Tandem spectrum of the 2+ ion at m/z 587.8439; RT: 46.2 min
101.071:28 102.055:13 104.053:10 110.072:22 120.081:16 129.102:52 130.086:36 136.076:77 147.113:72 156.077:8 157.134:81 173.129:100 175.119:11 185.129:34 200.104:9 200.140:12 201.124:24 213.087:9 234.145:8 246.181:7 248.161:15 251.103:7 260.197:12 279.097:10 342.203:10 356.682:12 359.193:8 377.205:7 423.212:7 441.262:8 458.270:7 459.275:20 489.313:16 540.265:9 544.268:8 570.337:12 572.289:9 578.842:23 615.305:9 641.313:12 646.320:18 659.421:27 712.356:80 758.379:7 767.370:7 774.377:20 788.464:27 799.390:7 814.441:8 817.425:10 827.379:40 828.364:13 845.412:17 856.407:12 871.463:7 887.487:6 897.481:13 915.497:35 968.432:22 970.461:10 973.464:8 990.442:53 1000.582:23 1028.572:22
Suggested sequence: SLARELSGTIK [90%]
PTMs: none
Elemental formula: C50H91N15O17
Error: +1.3 ppm
Intensity explained: 33%
Cleavages seen: 4 of 10
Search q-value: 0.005
Species: Mus musculus
Observed mass: 1173.673 Da
Residues the ladder does not order: S1-L2, A3-G8
Ion assignments: immonium E (102.06); y1-18 (129.10); y1-17 (130.09); y1 (147.11); a2 (173.13); b2 (201.12); y2 (260.20); internal LSGT (359.19); p-18(2+) (578.84); b8 (814.44); b9-18 (897.48); b9 (915.50); a10 (1000.58); b10 (1028.57)
Probable second peptide in the scan: NIRMMQAQEAVSRVK [z=3] - y2 (246.18); y4 (489.31); b5 (646.32); y6 (659.42); b6 (774.38); y7 (788.46); b7 (845.41); b8 (973.46)

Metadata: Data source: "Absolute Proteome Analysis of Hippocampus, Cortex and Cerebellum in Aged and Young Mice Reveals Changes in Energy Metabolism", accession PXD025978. The sample material stems from Mus musculus. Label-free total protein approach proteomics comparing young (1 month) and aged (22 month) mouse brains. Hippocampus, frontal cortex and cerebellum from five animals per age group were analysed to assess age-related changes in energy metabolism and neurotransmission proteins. Conditions of this sample: strain: C57BL/10J; extract: SDS lysate, MED FASP LysC and trypsin digest. Enzyme used for proteolysis: trypsin. The instrument in this experiment was Q Exactive HF; ions were fragmented by HCD.